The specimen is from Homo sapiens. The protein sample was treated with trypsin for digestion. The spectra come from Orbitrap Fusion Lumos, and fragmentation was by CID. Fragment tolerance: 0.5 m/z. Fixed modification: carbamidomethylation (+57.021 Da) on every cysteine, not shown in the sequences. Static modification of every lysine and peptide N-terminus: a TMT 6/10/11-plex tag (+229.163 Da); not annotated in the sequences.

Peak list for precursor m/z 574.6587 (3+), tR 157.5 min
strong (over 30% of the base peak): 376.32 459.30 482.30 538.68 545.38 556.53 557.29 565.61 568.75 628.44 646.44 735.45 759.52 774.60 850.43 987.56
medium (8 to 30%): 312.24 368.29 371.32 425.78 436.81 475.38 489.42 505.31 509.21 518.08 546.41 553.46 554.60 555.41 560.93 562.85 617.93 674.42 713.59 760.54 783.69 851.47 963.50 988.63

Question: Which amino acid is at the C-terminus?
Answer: That is arginine (R).

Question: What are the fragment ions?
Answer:
312.24  y2 +HR
459.30  y3 +F
735.45  y5 +YL
368.29  y5^2+
850.43  y6 +D
425.78  y6^2+
963.50  y7 +L
482.30  y7^2+
538.68  y8^2+ +L
545.38  b3 +MAL
646.44  b4 +T
759.52  b5 +L
436.81  b6^2+ +L
987.56  b7 +D
774.60  b11^2+
628.44  b4-H2O
568.75  precursor-H2O^3+
760.54  b5 isotope
851.47  y6 isotope
988.63  b7 isotope

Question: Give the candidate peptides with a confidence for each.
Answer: MALTLLDYLFHR [99%]

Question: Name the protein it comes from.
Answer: Protein BANP (BANP, Q8N9N5), residues 251 to 262.

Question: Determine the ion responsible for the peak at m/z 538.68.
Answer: m/z 538.68 is identified as y8^2+, representing the last 8 residues (LLDYLFHR), charge 2+.